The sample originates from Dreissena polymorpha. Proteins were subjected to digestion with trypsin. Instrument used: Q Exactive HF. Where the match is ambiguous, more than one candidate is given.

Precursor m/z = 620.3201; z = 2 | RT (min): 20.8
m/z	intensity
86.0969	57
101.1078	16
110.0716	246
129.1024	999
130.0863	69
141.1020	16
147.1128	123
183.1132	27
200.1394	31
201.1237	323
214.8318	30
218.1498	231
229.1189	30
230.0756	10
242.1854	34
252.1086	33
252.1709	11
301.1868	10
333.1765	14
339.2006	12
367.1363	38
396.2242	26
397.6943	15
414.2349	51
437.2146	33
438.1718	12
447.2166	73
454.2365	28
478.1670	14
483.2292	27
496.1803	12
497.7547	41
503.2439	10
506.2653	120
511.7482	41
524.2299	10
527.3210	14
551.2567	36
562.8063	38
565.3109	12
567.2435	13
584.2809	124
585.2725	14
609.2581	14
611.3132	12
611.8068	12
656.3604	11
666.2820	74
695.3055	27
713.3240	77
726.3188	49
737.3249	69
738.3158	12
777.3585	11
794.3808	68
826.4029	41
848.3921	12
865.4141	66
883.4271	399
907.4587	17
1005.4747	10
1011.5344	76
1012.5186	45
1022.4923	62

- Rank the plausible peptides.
  DLKGLEHNDAK, 99%

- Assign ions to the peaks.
  y1-H2O at 129.1024, y8 at 883.4271, a2 at 201.1237, imm H at 110.0716, y2 at 218.1498, y5 at 584.2809, y1 at 147.1128, y9²⁺ at 506.2653, y6 at 713.3240, y9 at 1011.5344, y4 at 447.2166, y1-NH3 at 130.0863, y8-H2O at 865.4141, b9 at 1022.4923, imm L/I at 86.0969, b4 at 414.2349, b9²⁺ at 511.7482, y7 at 826.4029, y9-NH3²⁺ at 497.7547, y10²⁺ at 562.8063, int HND at 367.1363, int LK at 242.1854, int GLEH at 437.2146, int HN at 252.1086, y2-H2O at 200.1394, b2 at 229.1189, b8²⁺ at 454.2365, y6-H2O at 695.3055, b4-H2O at 396.2242, b8 at 907.4587, imm K at 101.1078, y3 at 333.1765, b5 at 527.3210, int EHND at 496.1803, b3-H2O at 339.2006, int HNDA at 438.1718, precursor-H2O²⁺ at 611.3132, precursor-NH3²⁺ at 611.8068, b6 at 656.3604, b9-NH3 at 1005.4747, int ND at 230.0756

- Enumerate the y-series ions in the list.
  y1, y2, y3, y4, y5, y6, y7, y8, y9 and y10.

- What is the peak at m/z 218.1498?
  The ion y2 gives the peak at m/z 218.1498; it corresponds to the last 2 residues (AK), charge 1+.

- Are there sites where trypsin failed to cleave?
  Number missed: 1, directly after K3.